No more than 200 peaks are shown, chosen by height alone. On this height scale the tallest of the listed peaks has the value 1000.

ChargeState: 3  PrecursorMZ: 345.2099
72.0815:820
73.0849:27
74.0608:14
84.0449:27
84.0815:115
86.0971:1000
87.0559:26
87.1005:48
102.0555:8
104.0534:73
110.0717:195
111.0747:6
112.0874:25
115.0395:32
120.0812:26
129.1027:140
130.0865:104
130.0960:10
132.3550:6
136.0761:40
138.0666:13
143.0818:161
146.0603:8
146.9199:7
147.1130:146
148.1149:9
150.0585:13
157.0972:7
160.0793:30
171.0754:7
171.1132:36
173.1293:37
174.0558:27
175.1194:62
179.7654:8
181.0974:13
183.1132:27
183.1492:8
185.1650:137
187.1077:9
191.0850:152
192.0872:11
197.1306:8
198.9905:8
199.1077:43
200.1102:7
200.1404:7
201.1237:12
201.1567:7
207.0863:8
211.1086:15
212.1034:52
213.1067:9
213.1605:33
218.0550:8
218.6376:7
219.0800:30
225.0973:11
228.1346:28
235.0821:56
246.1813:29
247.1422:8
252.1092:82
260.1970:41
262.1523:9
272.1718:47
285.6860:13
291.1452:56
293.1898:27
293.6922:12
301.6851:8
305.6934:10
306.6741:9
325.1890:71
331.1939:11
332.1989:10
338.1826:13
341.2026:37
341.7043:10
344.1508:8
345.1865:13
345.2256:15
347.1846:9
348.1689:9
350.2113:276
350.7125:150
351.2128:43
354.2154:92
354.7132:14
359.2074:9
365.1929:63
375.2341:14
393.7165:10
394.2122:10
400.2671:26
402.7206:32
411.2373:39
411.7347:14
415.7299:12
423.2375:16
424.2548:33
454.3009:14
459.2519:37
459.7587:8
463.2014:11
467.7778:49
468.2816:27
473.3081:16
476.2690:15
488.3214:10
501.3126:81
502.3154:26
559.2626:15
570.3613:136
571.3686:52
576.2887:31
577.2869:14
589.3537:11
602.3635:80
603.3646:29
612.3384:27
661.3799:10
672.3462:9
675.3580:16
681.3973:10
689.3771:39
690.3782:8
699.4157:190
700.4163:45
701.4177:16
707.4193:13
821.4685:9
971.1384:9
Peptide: VLNHPNIVK
Estimated confidence: confident
Modified residues: none; Formula: C47H80N14O12; Mass error: -0.1 ppm; Bonds covered: 8 of 8; Protein: Serine/threonine-protein kinase MARK2 (MARK2, Q7KZI7); Protein's organism: Homo sapiens; Order not fixed by the main ion series: none
Marked peaks:
ion	m/z
immonium V	72.0815
immonium V M+1	73.0849
y1++	74.0608
immonium K-NH3	84.0815
immonium L/I	86.0971
immonium N	87.0559
immonium L/I M+1	87.1005
immonium H	110.0717
immonium H M+1	111.0747
y1-H2O	129.1027
y1-NH3	130.0865
y1	147.1130
y1 M+1	148.1149
a2	185.1650
LN-CO internal	200.1404
PN internal	212.1034
PN internal M+1	213.1067
b2	213.1605
LN internal	228.1346
y2	246.1813
NH internal	252.1092
y5++	285.6860
PNI internal	325.1890
b6++	338.1826
y6++	354.2154
LNH internal	365.1929
y7-NH3++	402.7206
y7++	411.2373
y7++ M+1	411.7347
PNIV internal	424.2548
y8++	467.7778
y8++ M+1	468.2816
y4	473.3081
y5	570.3613
y5 M+1	571.3686
b6	675.3580
y6	707.4193
y7	821.4685

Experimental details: The sample under study is from Homo sapiens. Sample details: method: label-free. Peptides were generated by digestion with trypsin. Method used for fragmentation: HCD.